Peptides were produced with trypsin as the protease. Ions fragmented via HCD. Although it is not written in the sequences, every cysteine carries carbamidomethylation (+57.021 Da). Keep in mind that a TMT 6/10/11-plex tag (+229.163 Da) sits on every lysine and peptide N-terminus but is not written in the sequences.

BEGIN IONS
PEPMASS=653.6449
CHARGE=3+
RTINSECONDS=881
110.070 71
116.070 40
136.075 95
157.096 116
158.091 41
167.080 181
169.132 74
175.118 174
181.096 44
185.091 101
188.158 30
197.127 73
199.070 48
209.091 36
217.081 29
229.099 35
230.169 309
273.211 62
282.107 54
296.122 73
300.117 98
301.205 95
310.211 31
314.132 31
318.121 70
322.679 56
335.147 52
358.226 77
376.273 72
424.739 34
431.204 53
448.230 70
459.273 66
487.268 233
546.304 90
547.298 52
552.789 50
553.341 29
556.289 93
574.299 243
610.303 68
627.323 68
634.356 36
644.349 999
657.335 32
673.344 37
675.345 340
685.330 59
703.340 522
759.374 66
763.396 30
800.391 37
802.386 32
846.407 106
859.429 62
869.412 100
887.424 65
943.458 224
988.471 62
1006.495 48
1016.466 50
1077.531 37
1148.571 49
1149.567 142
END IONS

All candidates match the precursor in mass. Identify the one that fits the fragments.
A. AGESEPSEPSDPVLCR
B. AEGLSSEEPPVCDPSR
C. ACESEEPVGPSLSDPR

Pick A, AGESEPSEPSDPVLCR.

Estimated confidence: 99%
Annotation: internal PS-CO = 157.096 | y1-NH3 = 158.091 | internal PS-H2O = 167.080 | internal PV-CO = 169.132 | y1 = 175.118 | internal PS = 185.091 | internal PV = 197.127 | internal ES-H2O = 199.070 | internal ES = 217.081 | tag ion = 230.169 | a1 = 273.211 | internal PSD-H2O = 282.107 | internal SEP-H2O = 296.122 | internal PSD = 300.117 | b1 = 301.205 | internal PVL = 310.211 | internal SEP = 314.132 | y2-NH3 = 318.121 | y5++ = 322.679 | y2 = 335.147 | b2 = 358.226 | y3-NH3 = 431.204 | y3 = 448.230 | a3 = 459.273 | b3 = 487.268 | a4 = 546.304 | y4 = 547.298 | b4-H2O = 556.289 | b4 = 574.299 | y5-NH3 = 627.323 | y5 = 644.349 | a5 = 675.345 | b5-H2O = 685.330 | b5 = 703.340 | y6 = 759.374 | b6 = 800.391 | y7 = 846.407 | a7 = 859.429 | b7-H2O = 869.412 | b7 = 887.424 | y8 = 943.458 | a8 = 988.471 | b8 = 1016.466
Probably co-isolated: AGWEEEK, 2+, precursor 653.85. Ions: y1 = 376.273 | y3 = 634.356 | b4 = 673.344 | y4 = 763.396 | b5 = 802.386 | y6 = 1006.495